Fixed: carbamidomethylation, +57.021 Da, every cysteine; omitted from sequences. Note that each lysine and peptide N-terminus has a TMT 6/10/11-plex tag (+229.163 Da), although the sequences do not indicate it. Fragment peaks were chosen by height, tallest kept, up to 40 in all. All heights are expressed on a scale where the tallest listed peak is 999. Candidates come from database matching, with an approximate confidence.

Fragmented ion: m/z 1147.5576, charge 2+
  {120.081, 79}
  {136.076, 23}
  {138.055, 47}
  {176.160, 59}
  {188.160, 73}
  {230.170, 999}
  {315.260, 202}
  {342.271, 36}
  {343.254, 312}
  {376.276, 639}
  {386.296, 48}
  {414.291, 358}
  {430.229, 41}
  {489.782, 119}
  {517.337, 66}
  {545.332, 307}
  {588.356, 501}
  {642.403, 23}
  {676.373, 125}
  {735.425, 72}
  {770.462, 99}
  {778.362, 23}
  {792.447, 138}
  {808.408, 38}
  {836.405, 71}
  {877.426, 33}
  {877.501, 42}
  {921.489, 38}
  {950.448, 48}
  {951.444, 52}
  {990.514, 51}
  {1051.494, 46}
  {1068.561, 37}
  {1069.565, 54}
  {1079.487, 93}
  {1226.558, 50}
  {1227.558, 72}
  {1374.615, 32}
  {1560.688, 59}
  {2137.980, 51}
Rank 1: IAMMCNEFFEGFPDK (prob. 99%)
Calculated mass: 2293.0987 Da
Bond coverage: 13 of 14
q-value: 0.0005
Protein: Protein S100-A4 (S100A4, P26447)
Protein's organism: Homo sapiens
Observed mass: 2293.101 Da
Specificity: one end was not made by the enzyme
Residues whose order the peaks leave open: P13-D14
Assignments:
120.081 → F immonium
230.170 → cleaved tag
315.260 → a1
343.254 → b1
376.276 → y1
386.296 → a2
414.291 → b2
517.337 → a3
545.332 → b3
588.356 → y3
676.373 → b4
735.425 → y4
792.447 → y5
808.408 → a5
836.405 → b5
921.489 → y6
950.448 → b6
951.444 → b6 iso1
1051.494 → a7
1068.561 → y7
1079.487 → b7
1226.558 → b8
1227.558 → b8 iso1

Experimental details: The sample analysed here came from Homo sapiens. Sample conditions: material: lung tissue; clinical group: never-smoker lung adenocarcinoma without EGFR or ALK alteration; extract: tryptic peptides, high-pH reversed-phase fraction, global proteome; fraction: 8. The enzyme used for digestion was trypsin. The instrument in this experiment was Q Exactive; ions were fragmented by HCD.